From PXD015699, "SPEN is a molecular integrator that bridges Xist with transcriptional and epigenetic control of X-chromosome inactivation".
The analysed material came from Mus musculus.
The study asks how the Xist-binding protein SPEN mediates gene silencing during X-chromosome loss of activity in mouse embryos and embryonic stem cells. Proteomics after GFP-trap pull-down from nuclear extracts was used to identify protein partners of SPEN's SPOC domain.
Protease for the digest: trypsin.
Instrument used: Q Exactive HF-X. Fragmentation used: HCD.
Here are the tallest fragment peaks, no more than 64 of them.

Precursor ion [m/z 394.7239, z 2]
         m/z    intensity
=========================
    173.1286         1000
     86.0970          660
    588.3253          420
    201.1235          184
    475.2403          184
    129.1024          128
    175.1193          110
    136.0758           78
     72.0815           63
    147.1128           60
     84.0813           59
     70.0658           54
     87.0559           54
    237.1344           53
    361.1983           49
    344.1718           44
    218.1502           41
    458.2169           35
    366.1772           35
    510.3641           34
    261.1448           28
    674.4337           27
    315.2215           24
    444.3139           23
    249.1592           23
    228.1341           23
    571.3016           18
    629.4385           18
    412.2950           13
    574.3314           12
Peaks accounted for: nothing assigned
Peptide: not identified
Neutral mass: 787.433 Da